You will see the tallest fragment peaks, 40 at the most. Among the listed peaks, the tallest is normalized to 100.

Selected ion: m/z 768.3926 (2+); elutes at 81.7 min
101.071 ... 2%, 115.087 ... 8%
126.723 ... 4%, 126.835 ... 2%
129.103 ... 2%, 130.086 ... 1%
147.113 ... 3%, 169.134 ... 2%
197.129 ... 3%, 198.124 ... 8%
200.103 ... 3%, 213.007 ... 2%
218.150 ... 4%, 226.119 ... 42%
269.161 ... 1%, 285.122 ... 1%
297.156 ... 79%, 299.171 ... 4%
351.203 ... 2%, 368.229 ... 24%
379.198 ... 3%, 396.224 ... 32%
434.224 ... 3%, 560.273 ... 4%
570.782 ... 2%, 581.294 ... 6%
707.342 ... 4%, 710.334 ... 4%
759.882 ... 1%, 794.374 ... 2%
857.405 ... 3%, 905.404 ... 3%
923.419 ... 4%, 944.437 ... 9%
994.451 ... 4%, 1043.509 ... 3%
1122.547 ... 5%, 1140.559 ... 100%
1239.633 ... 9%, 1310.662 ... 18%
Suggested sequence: PQAVPVSFEFSEAK, very strong, 99%
PTMs: none
Elemental formula: C71H106N16O22
Theoretical neutral mass: 1534.7668 Da
Precursor error: +2.5 ppm
Intensity explained: 92%
Bond coverage: 11 of 13
From protein: Microtubule-associated protein 1B (Map1b, P14873)
Residues: 1351-1364
Species: Mus musculus
Observed mass: 1534.771 Da
Residues whose order the peaks leave open: P1-Q2, S11-E12
Peaks accounted for: 147.113 is y1; 218.150 is y2; 434.224 is y4; 581.294 is y5; 710.334 is y6; 857.405 is y7; 944.437 is y8; 1043.509 is y9; 1140.559 is y10; 570.782 is y10++; 1239.633 is y11; 1310.662 is y12; 226.119 is b2; 297.156 is b3; 396.224 is b4; 129.103 is y1-H2O; 130.086 is y1-NH3; 1122.547 is y10-H2O; 379.198 is b4-NH3; 198.124 is a2; 269.161 is a3; 368.229 is a4; 759.882 is parent-NH3++; 169.134 is int. VP-CO; 197.129 is int. VP; 200.103 is int. QA; 299.171 is int. QAV; 560.273 is int. PVSFE; 707.342 is int. PVSFEF; 101.071 is imm. Q

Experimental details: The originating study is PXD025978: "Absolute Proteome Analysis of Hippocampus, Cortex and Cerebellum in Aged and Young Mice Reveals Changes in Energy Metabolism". The sample was prepared from Mus musculus. Experimental condition: strain: C57BL/10J; extract: SDS lysate, MED FASP LysC and trypsin digest. Digested with trypsin. Spectra from Q Exactive HF, fragmentation method HCD.